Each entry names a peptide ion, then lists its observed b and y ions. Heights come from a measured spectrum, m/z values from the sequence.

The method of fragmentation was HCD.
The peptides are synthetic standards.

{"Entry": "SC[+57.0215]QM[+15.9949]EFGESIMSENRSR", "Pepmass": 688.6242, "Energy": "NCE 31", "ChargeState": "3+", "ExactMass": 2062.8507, "data": [[175.119, 20, "y1"], [248.070, 53, "b2"], [376.129, 8, "b3"], [523.164, 7, "b4"], [540.267, 18, "y9++"], [604.788, 6, "y10++"], [633.299, 100, "y11++"], [706.833, 94, "y12++"], [771.354, 97, "y13++"], [844.872, 72, "y14++"], [908.901, 69, "y15++"]]}

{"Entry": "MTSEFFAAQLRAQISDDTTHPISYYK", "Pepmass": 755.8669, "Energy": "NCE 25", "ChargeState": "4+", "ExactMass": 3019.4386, "data": [[147.113, 4, "y1"], [233.095, 31, "b2"], [310.176, 3, "y2"], [320.127, 2, "b3"], [449.170, 7, "b4"], [454.237, 3, "y7++"], [473.239, 1, "y3"], [504.761, 1, "y8++"], [555.285, 4, "y9++"], [560.271, 2, "y4"], [596.238, 4, "b5"], [612.798, 6, "y10++"], [632.315, 3, "y16+++"], [670.009, 5, "y17+++"], [673.356, 1, "y5"], [712.695, 9, "y18+++"], [713.828, 3, "y12++"], [736.375, 21, "y19+++"], [741.364, 1, "b13++"], [743.307, 1, "b6"], [760.054, 44, "y20+++"], [770.408, 17, "y6"], [809.076, 65, "y21+++"], [814.344, 1, "b7"], [834.399, 1, "y14++"], [858.099, 63, "y22+++"], [869.918, 2, "y15++"], [885.381, 1, "b8"], [901.113, 20, "y23+++"], [907.467, 4, "y7"], [930.124, 100, "y24+++"], [947.968, 2, "y16++"], [958.785, 1, "b25+++"], [963.807, 29, "y25+++"], [1004.510, 3, "y17++"], [1008.515, 2, "y8"], [1068.540, 4, "y18++"], [1104.058, 9, "y19++"], [1109.563, 1, "y9"], [1139.577, 10, "y20++"], [1213.111, 9, "y21++"], [1224.589, 1, "y10"], [1286.645, 4, "y22++"], [1339.616, 1, "y11"], [1351.167, 1, "y23++"], [1356.142, 1, "b24++"], [1426.649, 3, "y12"], [1539.733, 1, "y13"]]}

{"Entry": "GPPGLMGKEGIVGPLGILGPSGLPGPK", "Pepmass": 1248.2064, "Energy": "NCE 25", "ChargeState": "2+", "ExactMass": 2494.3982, "data": [[155.081, 4, "b2"], [244.166, 3, "y2"], [301.187, 3, "y3"], [398.240, 100, "y4"], [422.240, 8, "b5"], [553.280, 22, "b6"], [568.345, 7, "y6"], [610.302, 7, "b7"], [738.397, 28, "b8"], [752.430, 16, "y8"], [809.452, 44, "y9"], [867.439, 28, "b9"], [922.536, 20, "y10"], [924.461, 7, "b10"], [943.559, 5, "y20++"], [972.070, 9, "y21++"], [1035.620, 7, "y11"], [1037.545, 43, "b11"], [1049.590, 6, "b23++"], [1092.641, 11, "y12"], [1098.116, 4, "b24++"], [1126.627, 3, "b25++"], [1136.613, 76, "b12"], [1171.169, 24, "y25++"], [1193.635, 26, "b13"], [1219.696, 6, "y26++"], [1302.778, 26, "y14"], [1359.799, 73, "y15"], [1403.771, 8, "b15"], [1458.868, 30, "y16"], [1460.793, 6, "b16"], [1571.952, 4, "y17"], [1573.877, 13, "b17"], [1628.973, 17, "y18"], [1686.961, 14, "b18"], [1743.983, 8, "b19"], [1758.016, 15, "y19"], [1943.132, 6, "y21"]]}

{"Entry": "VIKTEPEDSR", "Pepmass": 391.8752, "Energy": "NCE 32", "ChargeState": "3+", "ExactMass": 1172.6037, "data": [[175.119, 15, "y1"], [213.160, 3, "b2"], [262.151, 100, "y2"], [302.140, 19, "y5++"], [377.178, 30, "y3"], [481.233, 12, "y8++"], [506.221, 22, "y4"], [537.775, 7, "y9++"], [571.345, 3, "b5"], [603.273, 53, "y5"], [732.316, 17, "y6"], [833.364, 52, "y7"]]}

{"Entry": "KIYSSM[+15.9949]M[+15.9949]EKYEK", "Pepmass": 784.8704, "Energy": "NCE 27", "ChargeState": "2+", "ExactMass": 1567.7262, "data": [[147.113, 17, "y1"], [242.186, 17, "b2"], [276.155, 26, "y2"], [405.250, 24, "b3"], [439.219, 35, "y3"], [567.314, 15, "y4"], [647.296, 10, "b10++"], [664.281, 70, "y10++"], [711.818, 52, "b11++"], [720.823, 100, "y11++"], [1002.427, 9, "b8"], [1077.459, 12, "y8"], [1130.522, 19, "b9"], [1164.491, 37, "y9"], [1327.554, 64, "y10"], [1440.639, 17, "y11"]]}